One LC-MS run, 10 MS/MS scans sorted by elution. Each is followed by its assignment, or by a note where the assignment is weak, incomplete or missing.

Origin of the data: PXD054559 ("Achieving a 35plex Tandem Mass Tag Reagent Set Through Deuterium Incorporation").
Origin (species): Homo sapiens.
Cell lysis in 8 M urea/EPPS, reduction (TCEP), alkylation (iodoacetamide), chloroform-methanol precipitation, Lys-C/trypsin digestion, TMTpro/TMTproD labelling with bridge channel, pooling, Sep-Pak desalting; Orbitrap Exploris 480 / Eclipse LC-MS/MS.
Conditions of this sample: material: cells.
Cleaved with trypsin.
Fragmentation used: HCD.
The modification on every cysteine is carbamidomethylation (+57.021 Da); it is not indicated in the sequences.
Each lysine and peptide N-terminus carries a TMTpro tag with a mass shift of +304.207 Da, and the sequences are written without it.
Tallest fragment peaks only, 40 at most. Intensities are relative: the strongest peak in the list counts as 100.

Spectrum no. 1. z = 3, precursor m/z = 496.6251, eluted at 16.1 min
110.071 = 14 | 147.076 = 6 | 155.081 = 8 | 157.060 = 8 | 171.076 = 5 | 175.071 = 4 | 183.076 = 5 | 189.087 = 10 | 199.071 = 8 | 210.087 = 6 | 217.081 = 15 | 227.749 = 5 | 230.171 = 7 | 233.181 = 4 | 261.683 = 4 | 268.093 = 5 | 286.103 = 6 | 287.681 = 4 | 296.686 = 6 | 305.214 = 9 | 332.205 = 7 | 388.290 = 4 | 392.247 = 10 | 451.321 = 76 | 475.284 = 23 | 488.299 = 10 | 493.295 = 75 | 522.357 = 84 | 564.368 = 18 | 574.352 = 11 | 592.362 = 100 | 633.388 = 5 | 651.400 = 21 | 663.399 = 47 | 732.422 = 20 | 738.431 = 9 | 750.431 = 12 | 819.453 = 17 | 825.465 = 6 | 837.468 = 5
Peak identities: y1 +K (451.321), y2 +A (522.357), y2(2+) (261.683), y3 +E (651.400), y4 +S (738.431), y5 +S (825.465), b1 +S (392.247), b2 +T (493.295), b3 +V (592.362), b4 +A (663.399), b5 +S (750.431), b6 +S (837.468), y3-H2O (633.388), b2-H2O (475.284), b3-H2O (574.352), b5-H2O (732.422), b6-H2O (819.453), a3 (564.368), internal SS-CO (147.076), internal SS-H2O (157.060), internal SS (175.071), internal SE-CO (189.087), internal SE-H2O (199.071), internal SE (217.081), whole tag (305.214)
Peptide candidates:
* STVASSEAK 99%
PTMs: only the fixed ones
Explained intensity: 86%
Residues whose order the peaks leave open: none

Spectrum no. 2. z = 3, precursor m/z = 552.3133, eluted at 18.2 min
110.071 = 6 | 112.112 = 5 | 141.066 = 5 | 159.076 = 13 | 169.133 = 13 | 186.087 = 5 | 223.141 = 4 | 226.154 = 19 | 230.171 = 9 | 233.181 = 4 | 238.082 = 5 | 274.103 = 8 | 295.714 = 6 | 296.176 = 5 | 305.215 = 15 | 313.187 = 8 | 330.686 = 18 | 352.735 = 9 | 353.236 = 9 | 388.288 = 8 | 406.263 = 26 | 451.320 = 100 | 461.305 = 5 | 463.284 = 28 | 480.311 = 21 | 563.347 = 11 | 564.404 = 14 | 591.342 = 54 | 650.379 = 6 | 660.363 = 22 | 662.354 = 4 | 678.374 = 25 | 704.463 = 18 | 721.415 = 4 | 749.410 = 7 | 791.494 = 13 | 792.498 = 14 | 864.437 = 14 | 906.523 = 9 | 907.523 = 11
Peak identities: y1 +K (451.320), y2 +I (564.404), y4 +GT(-h2o) (704.463), y4(2+) (352.735), y5 +S (791.494), y6 +D (906.523), b1 +T (406.263), b2 +G (463.284), b3 +Q (591.342), b4 +S (678.374), b5 +A (749.410), b6 +D (864.437), b4-H2O (660.363), a3 (563.347), a4 (650.379), a5 (721.415), internal GT(-h2o) (141.066), internal SA (159.076), internal GQ (186.087), internal SAD (274.103), whole tag (305.215)
Peptide candidates:
* TGQSADSGT(-h2o)IK 85%
PTMs: dehydration on T9
Explained intensity: 70%
Residues whose order the peaks leave open: G8-T9

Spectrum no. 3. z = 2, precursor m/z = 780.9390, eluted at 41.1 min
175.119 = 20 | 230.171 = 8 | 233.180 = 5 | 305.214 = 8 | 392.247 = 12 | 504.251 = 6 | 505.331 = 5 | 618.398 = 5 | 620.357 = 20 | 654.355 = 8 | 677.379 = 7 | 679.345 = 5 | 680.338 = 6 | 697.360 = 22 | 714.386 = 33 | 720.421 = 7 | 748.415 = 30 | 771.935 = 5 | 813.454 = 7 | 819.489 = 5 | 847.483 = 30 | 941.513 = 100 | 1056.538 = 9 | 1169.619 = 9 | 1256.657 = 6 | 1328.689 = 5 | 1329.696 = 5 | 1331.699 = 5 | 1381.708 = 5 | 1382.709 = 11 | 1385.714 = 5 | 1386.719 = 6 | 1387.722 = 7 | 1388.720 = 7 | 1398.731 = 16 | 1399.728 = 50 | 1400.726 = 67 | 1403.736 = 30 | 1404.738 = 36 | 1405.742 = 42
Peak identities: y1 +R (175.119), y5 (504.251), y7 +PL (714.386), y8 +V (813.454), y10 +GA (941.513), y11 +N(deam) (1056.538), y12 +L (1169.619), b1 +S (392.247), b2 +L (505.331), b3 +N(deam) (620.357), b4 +G (677.379), b5 +A (748.415), b6 +V (847.483), y7-NH3 (697.360), a5 (720.421), a6 (819.489), precursor-H2O(2+) (771.935), whole tag (305.214)
Peptide candidates:
* SLN(deam)GAVPLGSNAR 99%
PTMs: deamidation on N3
Explained intensity: 50%
Residues whose order the peaks leave open: P7-L8, G9-A12

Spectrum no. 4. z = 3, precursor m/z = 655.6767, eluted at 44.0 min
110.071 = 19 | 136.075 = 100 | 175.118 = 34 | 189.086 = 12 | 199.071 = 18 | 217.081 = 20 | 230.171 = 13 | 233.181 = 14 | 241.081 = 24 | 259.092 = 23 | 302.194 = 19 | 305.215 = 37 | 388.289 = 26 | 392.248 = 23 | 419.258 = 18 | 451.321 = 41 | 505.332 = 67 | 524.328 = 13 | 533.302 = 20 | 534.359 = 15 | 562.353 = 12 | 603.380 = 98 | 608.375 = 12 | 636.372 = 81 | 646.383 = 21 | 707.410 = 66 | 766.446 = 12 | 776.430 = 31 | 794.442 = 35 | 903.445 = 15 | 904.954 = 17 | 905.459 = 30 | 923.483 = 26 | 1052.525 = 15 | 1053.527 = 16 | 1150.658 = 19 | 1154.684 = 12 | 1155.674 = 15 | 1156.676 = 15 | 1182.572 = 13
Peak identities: y1 +K (451.321), y2 +T(-h2o) (534.359), b1 +S (392.248), b2 +L (505.332), b3 +M (636.372), b4 +A (707.410), b5 +S (794.442), b6 +E (923.483), b7 +E (1052.525), y3-H2O (603.380), y3-H2O(2+) (302.194), y4-H2O (766.446), b5-H2O (776.430), a3 (608.375), internal SE-CO (189.086), internal SE-H2O (199.071), internal SE (217.081), internal EE-H2O (241.081), internal EE (259.092), Imm-Y (136.075), whole tag (305.215), b7 isotope (1053.527)
Peptide candidates:
* SLMASEEEYST(-h2o)K 85%
PTMs: dehydration on T11
Explained intensity: 71%
Residues whose order the peaks leave open: E8-S10

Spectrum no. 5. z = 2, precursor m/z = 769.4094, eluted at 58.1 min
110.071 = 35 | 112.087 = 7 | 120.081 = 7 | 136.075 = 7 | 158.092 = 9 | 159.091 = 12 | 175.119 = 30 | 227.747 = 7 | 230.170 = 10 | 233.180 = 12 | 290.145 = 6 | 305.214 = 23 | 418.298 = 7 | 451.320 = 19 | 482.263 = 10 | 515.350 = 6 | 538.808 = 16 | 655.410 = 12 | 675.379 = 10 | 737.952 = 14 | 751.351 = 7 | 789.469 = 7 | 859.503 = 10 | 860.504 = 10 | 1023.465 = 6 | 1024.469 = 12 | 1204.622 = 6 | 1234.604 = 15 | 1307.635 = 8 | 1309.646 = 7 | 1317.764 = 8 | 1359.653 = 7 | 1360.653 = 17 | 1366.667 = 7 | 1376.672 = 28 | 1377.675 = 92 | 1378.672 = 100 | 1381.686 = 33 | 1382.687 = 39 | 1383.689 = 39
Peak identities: y1 +R (175.119), y9 (1023.465), b2 +PI (515.350), b3 +C (675.379), b5 +IA (859.503), y1-NH3 (158.092), Imm-R-NH3 (112.087), Imm-W (159.091), whole tag (305.214), b5 isotope (860.504)
Peptide candidates:
* PICIAWSSSGR 75%

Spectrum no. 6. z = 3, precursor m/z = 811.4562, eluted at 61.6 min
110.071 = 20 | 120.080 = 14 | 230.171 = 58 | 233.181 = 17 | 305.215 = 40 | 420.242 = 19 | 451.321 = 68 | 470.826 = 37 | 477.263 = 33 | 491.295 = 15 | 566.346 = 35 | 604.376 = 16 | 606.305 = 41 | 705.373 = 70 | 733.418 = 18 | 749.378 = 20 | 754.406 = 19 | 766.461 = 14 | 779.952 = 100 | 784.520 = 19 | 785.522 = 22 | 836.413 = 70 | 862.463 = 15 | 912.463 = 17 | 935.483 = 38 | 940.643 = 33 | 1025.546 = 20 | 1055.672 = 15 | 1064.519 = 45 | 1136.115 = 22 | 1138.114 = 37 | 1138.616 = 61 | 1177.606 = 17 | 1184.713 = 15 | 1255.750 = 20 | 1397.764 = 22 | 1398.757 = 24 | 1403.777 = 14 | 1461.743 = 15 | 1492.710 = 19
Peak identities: y1 +K (451.321), y3 +GK (940.643), y3(2+) (470.826), y4 +N(deam) (1055.672), y5 +E (1184.713), y6 +A (1255.750), b2 +GD (477.263), b3 +E (606.305), b4 +V (705.373), b5 +M (836.413), b6 +V (935.483), b7 +E (1064.519), b8 +L (1177.606), b11 +AEN(deam) (1492.710), whole tag (305.215)
Peptide candidates:
* GDEVMVELAEN(deam)GKK 99%
PTMs: deamidation on N11
Explained intensity: 46%
Residues whose order the peaks leave open: G1-D2, G12-K13

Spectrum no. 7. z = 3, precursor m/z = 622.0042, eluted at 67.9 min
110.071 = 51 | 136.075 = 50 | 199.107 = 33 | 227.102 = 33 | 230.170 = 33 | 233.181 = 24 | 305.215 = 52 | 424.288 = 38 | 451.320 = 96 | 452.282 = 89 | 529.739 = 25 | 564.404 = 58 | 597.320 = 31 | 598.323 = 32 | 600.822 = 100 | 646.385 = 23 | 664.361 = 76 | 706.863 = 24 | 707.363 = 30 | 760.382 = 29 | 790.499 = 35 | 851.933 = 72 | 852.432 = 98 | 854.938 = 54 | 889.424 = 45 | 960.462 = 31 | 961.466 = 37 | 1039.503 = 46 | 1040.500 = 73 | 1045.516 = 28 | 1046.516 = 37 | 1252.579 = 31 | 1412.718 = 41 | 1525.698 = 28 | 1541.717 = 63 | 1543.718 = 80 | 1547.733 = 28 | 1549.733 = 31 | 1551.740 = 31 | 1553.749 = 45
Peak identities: y1 +K (451.320), y2 +L (564.404), y8(2+) (600.822), y10 +PD (1412.718), y10(2+) (706.863), b1 +F (452.282), b3 +PD (664.361), a1 (424.288), whole tag (305.215), y10(2+) isotope (707.363)
Peptide candidates:
* FPDAGEDELLK plus a sodium ion in place of a proton (+21.982 Da), site not determined 35%

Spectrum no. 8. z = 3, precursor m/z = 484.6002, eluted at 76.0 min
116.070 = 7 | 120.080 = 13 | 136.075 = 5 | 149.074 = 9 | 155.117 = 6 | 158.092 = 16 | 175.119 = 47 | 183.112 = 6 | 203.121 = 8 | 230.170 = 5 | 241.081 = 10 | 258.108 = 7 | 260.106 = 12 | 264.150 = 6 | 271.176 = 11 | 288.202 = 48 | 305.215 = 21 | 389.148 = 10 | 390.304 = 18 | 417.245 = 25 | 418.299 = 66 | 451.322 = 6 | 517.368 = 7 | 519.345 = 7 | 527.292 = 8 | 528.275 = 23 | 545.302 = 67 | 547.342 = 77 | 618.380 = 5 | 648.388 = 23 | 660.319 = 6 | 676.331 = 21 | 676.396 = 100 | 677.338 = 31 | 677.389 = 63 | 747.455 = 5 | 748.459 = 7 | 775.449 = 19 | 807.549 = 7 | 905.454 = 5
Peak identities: y1 +R (175.119), y2 +L (288.202), y3 +E (417.245), y4 +Q (545.302), b1 +L (418.299), b2 +E (547.342), b4 +EV (775.449), y1-NH3 (158.092), y2-NH3 (271.176), y4-H2O (527.292), y4-NH3 (528.275), y4-H2O(2+) (264.150), a1 (390.304), a2 (519.345), a3 (648.388), a4 (747.455), internal QE (258.108), internal MQ (260.106), internal MQE (389.148), whole tag (305.215), a4 isotope (748.459)
Peptide candidates:
* LEEVMQELR picked at isotope +1 99%
PTMs: only the fixed ones
Explained intensity: 62%
Residues whose order the peaks leave open: E3-V4

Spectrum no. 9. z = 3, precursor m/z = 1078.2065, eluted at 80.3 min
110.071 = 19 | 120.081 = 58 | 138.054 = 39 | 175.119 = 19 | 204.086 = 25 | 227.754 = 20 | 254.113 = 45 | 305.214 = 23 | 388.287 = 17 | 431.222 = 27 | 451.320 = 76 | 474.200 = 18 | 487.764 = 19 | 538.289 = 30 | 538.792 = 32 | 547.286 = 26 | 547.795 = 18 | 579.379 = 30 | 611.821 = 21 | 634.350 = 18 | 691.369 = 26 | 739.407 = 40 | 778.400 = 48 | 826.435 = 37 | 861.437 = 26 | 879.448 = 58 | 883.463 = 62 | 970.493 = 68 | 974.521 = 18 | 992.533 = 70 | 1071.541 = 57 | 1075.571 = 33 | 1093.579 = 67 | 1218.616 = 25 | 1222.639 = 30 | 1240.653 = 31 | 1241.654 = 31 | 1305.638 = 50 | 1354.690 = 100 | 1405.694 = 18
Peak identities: y1 +K (451.320), y2 +Q (579.379), y3 +C (739.407), y4 +S (826.435), y5 +G (883.463), y6 +S (970.493), y7 +T (1071.541), y8 +F (1218.616), y9 +S (1305.638), b3 +QNS (634.350), b4 +G (691.369), b5 +S (778.400), b6 +T (879.448), b7 +L (992.533), b8 +T (1093.579), b9 +F (1240.653), b10 +N (1354.690), b6-H2O (861.437), b7-H2O (974.521), b8-H2O (1075.571), b9-H2O (1222.639), internal PSSMA (474.200), Imm-F (120.081), whole tag (305.214), b9 isotope (1241.654)
Peptide candidates:
* QNSGSTLTFNPSSMAVSFTSGSCQK picked at isotope +1 99%
PTMs: only the fixed ones
Explained intensity: 75%
Residues whose order the peaks leave open: Q1-S3, P11-V16

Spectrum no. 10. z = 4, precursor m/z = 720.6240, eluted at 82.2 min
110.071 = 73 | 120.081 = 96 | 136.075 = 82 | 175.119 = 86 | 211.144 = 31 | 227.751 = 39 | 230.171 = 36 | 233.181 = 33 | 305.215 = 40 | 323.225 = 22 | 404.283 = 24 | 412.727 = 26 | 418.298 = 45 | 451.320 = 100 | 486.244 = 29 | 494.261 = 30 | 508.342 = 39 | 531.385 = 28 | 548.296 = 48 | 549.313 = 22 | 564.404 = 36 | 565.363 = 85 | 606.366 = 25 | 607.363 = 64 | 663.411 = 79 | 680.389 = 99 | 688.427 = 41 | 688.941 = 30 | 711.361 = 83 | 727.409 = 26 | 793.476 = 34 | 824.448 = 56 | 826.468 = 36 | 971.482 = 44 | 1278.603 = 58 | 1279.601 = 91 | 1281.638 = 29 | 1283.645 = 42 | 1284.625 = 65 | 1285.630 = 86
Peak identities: y1 +K (451.320), y2 +G (508.342), y3 +G (565.363), y4 +D (680.389), y5 +I (793.476), b2 +QD (548.296), b3 +Y (711.361), b4 +L (824.448), b5 +M(ox) (971.482), Imm-Y (136.075), whole tag (305.215)
Peptide candidates:
* QDYLM(ox)LATLDENEEVIDGGK picked at isotope +2 90%
PTMs: oxidation on M5
Explained intensity: 35%
Residues whose order the peaks leave open: Q1-D2, L6-V15